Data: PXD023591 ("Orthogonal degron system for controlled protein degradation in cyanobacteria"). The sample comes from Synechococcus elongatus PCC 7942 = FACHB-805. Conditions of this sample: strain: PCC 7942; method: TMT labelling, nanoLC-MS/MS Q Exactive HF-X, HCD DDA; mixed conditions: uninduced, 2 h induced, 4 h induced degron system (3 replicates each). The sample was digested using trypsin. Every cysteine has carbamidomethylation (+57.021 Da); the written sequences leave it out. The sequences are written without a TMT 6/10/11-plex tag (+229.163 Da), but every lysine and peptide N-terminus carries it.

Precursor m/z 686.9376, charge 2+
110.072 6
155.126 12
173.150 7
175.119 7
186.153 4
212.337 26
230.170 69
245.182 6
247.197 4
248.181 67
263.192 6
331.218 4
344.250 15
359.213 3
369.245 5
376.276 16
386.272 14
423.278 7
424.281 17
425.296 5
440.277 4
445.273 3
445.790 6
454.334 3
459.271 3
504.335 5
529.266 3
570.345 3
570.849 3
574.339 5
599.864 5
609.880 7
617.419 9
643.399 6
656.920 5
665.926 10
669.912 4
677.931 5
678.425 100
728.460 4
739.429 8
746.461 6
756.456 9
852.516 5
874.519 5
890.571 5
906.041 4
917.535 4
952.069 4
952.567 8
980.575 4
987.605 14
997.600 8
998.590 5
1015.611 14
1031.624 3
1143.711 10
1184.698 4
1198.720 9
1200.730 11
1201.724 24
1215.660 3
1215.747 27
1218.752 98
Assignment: RLQELQK
Assignment confidence: confident
Modifications: only the fixed ones
Calculated mass: 1371.8604 Da
Error: +0.2 ppm
Matched intensity: 36%
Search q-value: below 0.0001
Measured neutral mass: 1371.861 Da
Fragment matches: 230.170 = cleaved tag | 376.276 = y1 | 386.272 = b1 | 504.335 = y2 | 617.419 = y3 | 677.931 = precursor-H2O²⁺ | 678.425 = precursor-NH3²⁺ | 728.460 = a4 | 739.429 = b4-NH3 | 746.461 = y4 | 756.456 = b4 | 852.516 = b5-NH3 | 874.519 = y5 | 980.575 = b6-NH3 | 987.605 = y6 | 997.600 = b6